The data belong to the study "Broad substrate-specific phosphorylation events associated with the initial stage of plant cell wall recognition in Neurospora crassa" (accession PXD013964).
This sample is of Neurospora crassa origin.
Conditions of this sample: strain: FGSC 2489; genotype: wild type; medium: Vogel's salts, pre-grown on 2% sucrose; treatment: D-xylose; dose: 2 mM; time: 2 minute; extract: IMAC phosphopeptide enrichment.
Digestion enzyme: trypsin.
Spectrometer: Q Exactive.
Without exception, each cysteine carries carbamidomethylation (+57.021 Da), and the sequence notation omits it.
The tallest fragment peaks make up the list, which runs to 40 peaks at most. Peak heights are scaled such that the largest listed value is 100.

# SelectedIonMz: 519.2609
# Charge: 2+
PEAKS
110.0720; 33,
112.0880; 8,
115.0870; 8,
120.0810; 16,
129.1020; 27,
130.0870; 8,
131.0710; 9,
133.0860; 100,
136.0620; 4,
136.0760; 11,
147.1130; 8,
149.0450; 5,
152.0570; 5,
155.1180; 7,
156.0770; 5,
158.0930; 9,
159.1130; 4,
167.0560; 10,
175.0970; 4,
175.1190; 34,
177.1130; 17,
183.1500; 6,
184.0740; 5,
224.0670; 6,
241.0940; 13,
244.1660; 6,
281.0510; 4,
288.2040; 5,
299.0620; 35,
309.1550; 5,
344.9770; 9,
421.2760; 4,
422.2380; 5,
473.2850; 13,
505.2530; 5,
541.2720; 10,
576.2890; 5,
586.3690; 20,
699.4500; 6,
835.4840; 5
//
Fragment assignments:
* 112.0880 = imm R-17
* 158.0930 = y1-17
* 175.1190 = y1
* 241.0940 = b3-98
* 288.2040 = y2
* 473.2850 = y4
* 586.3690 = y5
* 699.4500 = y6
Candidate: NGS[+79.9663]ILNALR - confident
Precursor mass error: +0.6 ppm
Intensity explained: 22%
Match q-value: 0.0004
Source protein: Secretion pathway protein Sls2/Rcy1 (NCU03658, Q1K6P9)
Measured neutral mass: 1036.507 Da